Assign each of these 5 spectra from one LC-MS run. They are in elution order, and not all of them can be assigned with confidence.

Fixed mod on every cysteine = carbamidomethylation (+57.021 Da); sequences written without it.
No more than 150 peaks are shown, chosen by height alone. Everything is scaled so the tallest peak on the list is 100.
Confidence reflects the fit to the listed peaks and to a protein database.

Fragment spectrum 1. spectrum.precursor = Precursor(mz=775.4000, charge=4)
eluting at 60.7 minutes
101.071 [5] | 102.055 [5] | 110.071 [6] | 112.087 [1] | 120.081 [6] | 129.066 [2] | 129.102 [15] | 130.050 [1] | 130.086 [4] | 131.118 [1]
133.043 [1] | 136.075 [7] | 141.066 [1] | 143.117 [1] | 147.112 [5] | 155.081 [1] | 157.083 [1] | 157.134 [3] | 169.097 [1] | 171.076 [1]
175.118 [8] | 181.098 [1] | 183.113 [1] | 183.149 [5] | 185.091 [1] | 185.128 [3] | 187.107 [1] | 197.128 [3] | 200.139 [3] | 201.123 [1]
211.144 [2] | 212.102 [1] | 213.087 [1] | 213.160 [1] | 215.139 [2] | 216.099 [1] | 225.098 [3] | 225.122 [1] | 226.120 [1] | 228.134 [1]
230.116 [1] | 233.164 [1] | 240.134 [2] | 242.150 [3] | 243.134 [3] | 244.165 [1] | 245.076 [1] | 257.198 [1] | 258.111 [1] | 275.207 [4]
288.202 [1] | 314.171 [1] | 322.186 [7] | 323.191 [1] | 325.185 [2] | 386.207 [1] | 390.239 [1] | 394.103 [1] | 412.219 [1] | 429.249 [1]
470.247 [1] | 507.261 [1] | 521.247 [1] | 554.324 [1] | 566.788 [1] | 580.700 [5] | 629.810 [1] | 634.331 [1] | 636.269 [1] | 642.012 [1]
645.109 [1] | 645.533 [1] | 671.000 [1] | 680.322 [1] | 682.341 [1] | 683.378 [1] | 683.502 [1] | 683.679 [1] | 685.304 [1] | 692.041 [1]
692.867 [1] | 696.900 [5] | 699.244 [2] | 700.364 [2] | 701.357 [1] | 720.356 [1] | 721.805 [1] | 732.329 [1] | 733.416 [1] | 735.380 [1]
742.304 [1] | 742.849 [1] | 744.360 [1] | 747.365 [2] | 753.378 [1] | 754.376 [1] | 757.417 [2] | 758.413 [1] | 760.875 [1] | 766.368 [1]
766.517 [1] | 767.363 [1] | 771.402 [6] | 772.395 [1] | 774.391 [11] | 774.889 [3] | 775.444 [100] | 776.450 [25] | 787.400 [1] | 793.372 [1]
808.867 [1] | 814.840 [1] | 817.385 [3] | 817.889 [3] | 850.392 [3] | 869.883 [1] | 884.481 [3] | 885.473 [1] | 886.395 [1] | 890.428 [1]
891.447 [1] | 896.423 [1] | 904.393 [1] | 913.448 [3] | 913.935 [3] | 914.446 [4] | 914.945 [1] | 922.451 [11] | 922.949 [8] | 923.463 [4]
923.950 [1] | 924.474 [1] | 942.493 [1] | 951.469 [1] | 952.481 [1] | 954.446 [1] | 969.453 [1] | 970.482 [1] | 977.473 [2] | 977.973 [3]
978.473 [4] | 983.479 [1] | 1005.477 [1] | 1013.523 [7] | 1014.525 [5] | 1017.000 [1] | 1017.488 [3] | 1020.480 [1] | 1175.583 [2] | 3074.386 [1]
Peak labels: y_1 147.112 | y_2 275.207 | y_3 390.239 | y_8 1005.477 | y_10 1175.583 | y_14(2+) 817.385 | y_16(2+) 922.451 | y_24(3+) 890.428 | b_2 200.139 | b_4 429.249 | b_7 700.364 | b_8 771.402 | b_8(2+) 386.207 | b_9 884.481 | b_10 1013.523 | b_10(2+) 507.261 | y_1-18 129.102 | y_1-17 130.086 | y_2-18 257.198 | y_3-17(2+) 187.107 | y_14-17(2+) 808.867 | y_16-18(2+) 913.448 | y_16-17(2+) 913.935 | y_17-18(2+) 977.473 | b_2-17 183.113 | b_4-17 412.219 | b_7-18 682.341 | b_8-18 753.378 | internal GVA 228.134 | internal ALE 314.171 | internal PLN 325.185 | imm Q 101.071 | imm E 102.055 | b_8-18 13C 754.376 | y_14(2+) 13C 817.889 | y_16(2+) 13C 922.949 | y_17-18(2+) 13C 977.973 | y_17-18(2+) 13C2 978.473 | b_10 13C 1014.525
Peptide matches:
* AKTQDGVALEIQPLNSQEGIDNEEKDKK via the M+1 peak, 90%
Intensity explained: 28%
Organism: Homo sapiens

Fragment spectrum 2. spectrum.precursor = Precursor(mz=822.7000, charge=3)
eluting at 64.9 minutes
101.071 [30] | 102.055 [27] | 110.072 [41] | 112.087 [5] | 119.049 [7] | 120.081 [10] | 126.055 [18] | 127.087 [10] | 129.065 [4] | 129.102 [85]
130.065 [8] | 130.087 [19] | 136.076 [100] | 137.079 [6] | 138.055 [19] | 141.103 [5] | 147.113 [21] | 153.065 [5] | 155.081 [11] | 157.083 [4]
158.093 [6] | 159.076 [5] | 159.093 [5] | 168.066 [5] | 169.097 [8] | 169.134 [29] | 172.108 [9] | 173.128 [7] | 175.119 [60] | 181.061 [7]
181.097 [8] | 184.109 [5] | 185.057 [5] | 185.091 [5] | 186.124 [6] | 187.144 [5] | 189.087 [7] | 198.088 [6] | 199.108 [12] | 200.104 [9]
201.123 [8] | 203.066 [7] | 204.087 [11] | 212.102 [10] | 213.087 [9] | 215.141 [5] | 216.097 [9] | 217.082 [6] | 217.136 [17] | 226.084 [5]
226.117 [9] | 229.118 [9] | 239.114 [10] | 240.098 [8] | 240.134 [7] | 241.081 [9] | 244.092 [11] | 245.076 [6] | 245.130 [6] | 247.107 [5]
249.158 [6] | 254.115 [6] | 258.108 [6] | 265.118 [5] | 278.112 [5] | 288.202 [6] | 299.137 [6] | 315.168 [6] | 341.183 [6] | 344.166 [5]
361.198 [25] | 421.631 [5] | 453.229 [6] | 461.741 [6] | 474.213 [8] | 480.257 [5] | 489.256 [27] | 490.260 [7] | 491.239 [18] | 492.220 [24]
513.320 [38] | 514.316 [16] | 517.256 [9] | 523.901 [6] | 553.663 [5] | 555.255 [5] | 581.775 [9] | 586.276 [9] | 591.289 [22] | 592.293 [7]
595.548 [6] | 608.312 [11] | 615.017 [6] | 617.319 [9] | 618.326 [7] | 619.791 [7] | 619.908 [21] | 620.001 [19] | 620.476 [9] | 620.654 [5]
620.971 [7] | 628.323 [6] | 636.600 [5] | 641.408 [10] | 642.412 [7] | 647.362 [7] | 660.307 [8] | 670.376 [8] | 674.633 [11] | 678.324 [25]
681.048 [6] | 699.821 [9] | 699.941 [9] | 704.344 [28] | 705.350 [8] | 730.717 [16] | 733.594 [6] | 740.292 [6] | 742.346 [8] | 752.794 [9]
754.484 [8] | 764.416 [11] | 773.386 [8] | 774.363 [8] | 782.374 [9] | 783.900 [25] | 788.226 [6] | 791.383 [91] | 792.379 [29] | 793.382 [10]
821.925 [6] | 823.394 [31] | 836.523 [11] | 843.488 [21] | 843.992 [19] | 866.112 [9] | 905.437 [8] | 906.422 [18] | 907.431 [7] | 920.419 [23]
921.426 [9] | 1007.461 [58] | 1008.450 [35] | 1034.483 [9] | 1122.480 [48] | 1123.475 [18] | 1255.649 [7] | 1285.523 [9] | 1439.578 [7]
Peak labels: y_1 175.119 | y_2 361.198 | y_3 489.256 | y_3(2+) 245.130 | y_4 617.319 | y_5 704.344 | y_6 791.383 | y_7 920.419 | y_8 1007.461 | y_9 1122.480 | y_10 1285.523 | b_2 200.104 | b_6 608.312 | y_1-17 158.093 | y_2-17 344.166 | y_6-17 774.363 | b_3-17 254.115 | b_5-18 491.239 | b_5-17 492.220 | b_6-17 591.289 | b_7-17 678.324 | b_9-18 905.437 | b_9-17 906.422 | b_9-18(2+) 453.229 | b_10-18 1034.483 | a_1 101.071 | a_2 172.108 | internal SL-28 173.128 | internal DS-18 185.057 | internal SE-28 189.087 | internal SQ-18 198.088 | internal SL 201.123 | internal DS 203.066 | internal SQ 216.097 | internal SE 217.082 | internal LD 229.118 | internal TH 239.114 | internal DQ[Deamidated] 245.076 | imm E 102.055 | imm H 110.072 | imm R-17 112.087 | imm Y 136.076 | imm W 159.093 | imm Y 13C 137.079 | y_3 13C 490.260 | b_6-17 13C 592.293 | y_4 13C 618.326 | y_5 13C 705.350 | b_9-17 13C 907.431 | y_7 13C 921.426 | y_9 13C 1123.475
Peptide matches:
* QAATHVSLDQ[Deamidated]EYDSESSQQWR, 70%
* QAATHVSLDQEYDSESSQQWR via the M+1 peak, 30%
Organism: Homo sapiens

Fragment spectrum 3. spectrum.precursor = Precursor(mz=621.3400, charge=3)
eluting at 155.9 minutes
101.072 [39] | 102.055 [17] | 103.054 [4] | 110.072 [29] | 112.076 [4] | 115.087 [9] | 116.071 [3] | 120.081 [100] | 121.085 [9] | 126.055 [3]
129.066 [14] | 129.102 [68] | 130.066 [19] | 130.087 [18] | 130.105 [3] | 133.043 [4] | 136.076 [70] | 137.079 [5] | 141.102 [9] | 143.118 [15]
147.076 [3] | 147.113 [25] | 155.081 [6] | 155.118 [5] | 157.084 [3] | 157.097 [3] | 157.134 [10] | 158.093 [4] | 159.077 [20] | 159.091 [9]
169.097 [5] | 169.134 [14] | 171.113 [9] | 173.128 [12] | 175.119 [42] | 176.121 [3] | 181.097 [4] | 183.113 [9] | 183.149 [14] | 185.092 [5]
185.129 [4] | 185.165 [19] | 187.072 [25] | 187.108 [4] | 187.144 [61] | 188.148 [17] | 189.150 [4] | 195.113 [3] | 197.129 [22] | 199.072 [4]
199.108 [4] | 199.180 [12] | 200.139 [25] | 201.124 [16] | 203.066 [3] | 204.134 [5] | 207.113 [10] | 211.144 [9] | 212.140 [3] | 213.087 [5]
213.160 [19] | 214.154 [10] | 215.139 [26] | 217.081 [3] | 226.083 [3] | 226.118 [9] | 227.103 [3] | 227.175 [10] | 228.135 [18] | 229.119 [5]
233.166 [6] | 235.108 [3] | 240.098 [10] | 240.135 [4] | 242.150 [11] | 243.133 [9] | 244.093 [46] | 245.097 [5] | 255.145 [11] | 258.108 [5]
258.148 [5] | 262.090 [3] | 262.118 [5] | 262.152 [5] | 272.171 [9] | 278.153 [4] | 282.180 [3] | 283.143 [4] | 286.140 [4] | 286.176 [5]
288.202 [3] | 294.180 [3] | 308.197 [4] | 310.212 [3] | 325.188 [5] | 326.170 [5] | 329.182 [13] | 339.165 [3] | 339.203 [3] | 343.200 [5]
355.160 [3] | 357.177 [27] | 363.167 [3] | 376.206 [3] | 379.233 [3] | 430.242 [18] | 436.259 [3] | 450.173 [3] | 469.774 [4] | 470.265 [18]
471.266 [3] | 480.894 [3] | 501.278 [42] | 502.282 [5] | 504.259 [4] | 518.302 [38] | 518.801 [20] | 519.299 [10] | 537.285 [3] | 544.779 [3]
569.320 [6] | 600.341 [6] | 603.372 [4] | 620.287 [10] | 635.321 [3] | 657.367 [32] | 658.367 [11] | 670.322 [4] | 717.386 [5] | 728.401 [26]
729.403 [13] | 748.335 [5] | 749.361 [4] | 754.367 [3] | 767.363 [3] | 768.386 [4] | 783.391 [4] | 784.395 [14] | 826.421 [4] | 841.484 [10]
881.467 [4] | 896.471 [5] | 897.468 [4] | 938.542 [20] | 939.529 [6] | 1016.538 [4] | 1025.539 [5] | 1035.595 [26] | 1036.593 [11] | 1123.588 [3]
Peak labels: y_1 175.119 | y_2 272.171 | y_4 430.242 | y_5 501.278 | y_6 600.341 | y_7 657.367 | y_7(2+) 329.182 | y_8 728.401 | y_9 841.484 | y_10 938.542 | y_10(2+) 469.774 | y_11 1035.595 | y_11(2+) 518.302 | b_2 187.072 | b_3 244.093 | b_4 357.177 | b_5 470.265 | b_6 569.320 | y_1-17 158.093 | y_2-17 255.145 | y_4-17(2+) 207.113 | b_3-18 226.083 | b_4-18 339.165 | a_2 159.077 | internal AGV 228.135 | internal AGL 242.150 | internal PLA 282.180 | internal PPL 308.197 | internal PLAG 339.203 | internal PPLA 379.233 | internal PPLAG 436.259 | imm E 102.055 | y_1 13C 176.121 | b_3 13C 245.097 | b_5 13C 471.266 | y_5 13C 502.282 | y_11(2+) 13C 518.801 | y_11(2+) 13C2 519.299 | y_7 13C 658.367 | y_8 13C 729.403 | y_11 13C 1036.593
Peptide matches:
* DAGLLVEQ[Deamidated]PPLAGVAASPR, 80%
* DAGLLVEQPPLAGVAASPR via the M+1 peak, 20%
Organism: Homo sapiens

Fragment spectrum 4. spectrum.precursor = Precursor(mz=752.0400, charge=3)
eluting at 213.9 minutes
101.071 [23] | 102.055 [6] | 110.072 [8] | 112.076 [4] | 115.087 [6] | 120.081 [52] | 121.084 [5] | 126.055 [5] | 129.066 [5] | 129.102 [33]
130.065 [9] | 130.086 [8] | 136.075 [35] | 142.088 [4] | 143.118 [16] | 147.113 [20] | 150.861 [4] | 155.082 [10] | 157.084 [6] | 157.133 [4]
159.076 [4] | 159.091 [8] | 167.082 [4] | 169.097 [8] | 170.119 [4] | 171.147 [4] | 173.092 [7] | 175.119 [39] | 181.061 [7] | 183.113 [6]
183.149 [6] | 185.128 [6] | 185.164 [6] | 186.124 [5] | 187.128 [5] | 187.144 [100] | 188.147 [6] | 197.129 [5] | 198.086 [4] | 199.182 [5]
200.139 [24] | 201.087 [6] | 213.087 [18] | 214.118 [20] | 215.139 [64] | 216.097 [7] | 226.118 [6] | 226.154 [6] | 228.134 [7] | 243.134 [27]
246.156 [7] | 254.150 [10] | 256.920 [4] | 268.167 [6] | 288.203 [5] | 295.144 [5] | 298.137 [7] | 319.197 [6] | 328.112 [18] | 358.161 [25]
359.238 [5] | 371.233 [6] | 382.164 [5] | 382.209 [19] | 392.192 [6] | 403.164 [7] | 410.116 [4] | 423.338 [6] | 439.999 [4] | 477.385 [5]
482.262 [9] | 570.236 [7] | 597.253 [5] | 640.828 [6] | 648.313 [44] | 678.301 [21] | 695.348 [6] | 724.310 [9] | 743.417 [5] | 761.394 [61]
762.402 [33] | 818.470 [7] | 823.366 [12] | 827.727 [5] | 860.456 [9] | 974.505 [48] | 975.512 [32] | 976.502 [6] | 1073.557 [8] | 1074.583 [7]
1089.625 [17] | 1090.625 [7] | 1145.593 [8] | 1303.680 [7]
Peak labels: y_1 175.119 | y_2 246.156 | y_3 359.238 | y_5 648.313 | y_6 761.394 | y_7 860.456 | y_8 974.505 | y_9 1073.557 | b_2 243.134 | b_3 358.161 | b_5 570.236 | b_7 724.310 | b_8 823.366 | a_2 215.139 | internal PGV 254.150 | internal DPD 328.112 | internal ICE 403.164 | imm E 102.055 | y_6 13C 762.402 | y_8 13C 975.512
Peptide matches:
* LEDPDPGVQ[Deamidated]SAAVNVICELAR, 90%
* LEDPDPGVQSAAVNVICELAR via the M+1 peak, 5%
Error: +1.5 ppm
Intensity explained: 39%
Organism: Homo sapiens

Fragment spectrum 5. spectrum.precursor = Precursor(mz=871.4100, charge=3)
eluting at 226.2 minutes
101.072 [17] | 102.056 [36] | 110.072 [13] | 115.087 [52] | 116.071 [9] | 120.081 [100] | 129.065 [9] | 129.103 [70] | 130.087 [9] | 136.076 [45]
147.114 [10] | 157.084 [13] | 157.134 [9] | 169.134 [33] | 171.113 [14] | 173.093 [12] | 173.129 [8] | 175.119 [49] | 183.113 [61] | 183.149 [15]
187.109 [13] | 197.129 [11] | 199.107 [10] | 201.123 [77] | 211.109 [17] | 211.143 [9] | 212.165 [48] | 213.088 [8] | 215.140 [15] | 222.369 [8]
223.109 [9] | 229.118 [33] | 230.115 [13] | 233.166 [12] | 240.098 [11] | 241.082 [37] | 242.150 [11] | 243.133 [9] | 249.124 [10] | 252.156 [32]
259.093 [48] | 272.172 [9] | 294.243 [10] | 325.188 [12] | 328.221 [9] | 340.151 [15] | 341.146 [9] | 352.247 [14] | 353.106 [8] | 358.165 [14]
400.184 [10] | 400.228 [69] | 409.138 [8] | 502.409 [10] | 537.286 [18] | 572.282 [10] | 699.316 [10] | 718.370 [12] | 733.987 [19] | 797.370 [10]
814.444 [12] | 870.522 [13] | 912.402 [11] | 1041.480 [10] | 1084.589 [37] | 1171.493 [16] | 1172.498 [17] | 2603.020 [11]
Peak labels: y_1 175.119 | y_3 400.228 | y_4 537.286 | y_6 797.370 | y_7 912.402 | y_9 1171.493 | b_2 229.118 | b_3 358.165 | b_2-18 211.109 | b_3-18 340.151 | a_1 102.056 | a_2 201.123 | imm Q 101.072 | imm H 110.072 | y_9 13C 1172.498
Peptide matches:
* EVEELEQLTQQLMQDMEHPQR via the M+1 peak, 90%
Intensity explained: 29%
Organism: Homo sapiens

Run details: Material from Homo sapiens was analysed. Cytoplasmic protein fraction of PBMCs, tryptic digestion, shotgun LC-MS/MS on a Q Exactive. Experimental condition: material: peripheral blood mononuclear cells; treatment: inflammatory stimulation; extract: cytoplasmic protein fraction; method: Q Exactive, shotgun LC-MS/MS. The proteins underwent trypsin digestion. Peptides were fragmented with HCD.